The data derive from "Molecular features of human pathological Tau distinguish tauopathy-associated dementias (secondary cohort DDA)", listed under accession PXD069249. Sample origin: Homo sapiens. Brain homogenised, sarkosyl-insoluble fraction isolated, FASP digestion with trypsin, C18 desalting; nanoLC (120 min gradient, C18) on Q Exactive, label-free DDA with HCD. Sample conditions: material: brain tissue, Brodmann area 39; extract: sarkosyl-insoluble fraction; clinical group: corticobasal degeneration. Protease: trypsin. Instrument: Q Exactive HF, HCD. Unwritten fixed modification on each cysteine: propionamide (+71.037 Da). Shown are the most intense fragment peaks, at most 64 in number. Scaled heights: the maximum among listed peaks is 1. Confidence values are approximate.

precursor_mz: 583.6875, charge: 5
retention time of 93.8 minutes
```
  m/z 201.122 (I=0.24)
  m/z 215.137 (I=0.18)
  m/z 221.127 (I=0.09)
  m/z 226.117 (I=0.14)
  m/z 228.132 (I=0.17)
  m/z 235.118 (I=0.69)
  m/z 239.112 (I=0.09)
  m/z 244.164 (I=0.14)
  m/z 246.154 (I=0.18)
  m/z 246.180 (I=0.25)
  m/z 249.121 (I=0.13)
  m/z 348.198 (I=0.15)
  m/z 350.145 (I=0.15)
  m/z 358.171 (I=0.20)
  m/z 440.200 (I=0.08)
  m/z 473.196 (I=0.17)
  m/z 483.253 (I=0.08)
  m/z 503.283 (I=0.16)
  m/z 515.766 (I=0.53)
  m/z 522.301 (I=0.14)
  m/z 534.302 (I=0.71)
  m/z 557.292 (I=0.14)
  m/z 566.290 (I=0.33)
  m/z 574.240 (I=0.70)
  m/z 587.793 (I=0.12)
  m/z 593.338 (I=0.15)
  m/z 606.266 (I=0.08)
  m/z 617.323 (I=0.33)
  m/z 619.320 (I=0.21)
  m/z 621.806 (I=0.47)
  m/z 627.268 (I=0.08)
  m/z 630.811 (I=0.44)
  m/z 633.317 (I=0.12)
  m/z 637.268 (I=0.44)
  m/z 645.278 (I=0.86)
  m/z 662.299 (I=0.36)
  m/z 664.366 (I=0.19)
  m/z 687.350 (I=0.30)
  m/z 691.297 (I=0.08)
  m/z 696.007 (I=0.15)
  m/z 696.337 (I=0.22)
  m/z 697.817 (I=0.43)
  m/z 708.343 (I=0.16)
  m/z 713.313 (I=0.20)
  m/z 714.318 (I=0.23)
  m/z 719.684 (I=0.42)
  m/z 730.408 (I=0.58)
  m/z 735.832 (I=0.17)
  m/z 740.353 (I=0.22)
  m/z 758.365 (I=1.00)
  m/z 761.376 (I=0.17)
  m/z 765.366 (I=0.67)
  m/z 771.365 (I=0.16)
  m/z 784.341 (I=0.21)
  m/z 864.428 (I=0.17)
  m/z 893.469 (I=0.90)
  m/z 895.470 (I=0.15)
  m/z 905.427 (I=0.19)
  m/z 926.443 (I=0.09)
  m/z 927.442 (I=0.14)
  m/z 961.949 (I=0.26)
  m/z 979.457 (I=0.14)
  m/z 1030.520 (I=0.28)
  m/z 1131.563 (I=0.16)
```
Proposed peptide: LATDKNDPHLCDFIETHYLNEQVK
Posterior probability: 99%
Could also be: n/a
Modified residues: only the fixed ones; Elemental formula: C128H196N34O42S; Monoisotopic mass: 2913.3967 Da; Precursor mass error: +1.5 ppm; Matched intensity: 56%; Protein's organism: Homo sapiens; Order not shown by the fragments: L1-D7, P8-H9, C11-D12, E21-Q22, V23-K24
Annotated peaks:
228.132  internal LN
235.118  internal PH
239.112  internal TH
246.180  y2+
348.198  internal PHL
350.145  internal DPH
358.171  internal DKN
473.196  internal DKND
503.283  y4+
515.766  y8++
557.292  y9-H2O++
566.290  y9++
617.323  y5+
621.806  y10-H2O++
630.811  y10++
637.268  internal PHLCD
687.350  y11++
697.817  b12++
719.684  y17+++
730.408  y6+
740.353  b7-H2O+
758.365  b7+
771.365  b13++
784.341  internal PHLCDF
893.469  y7+
905.427  y14++
961.949  y15++
1030.520  y8+
1131.563  y9+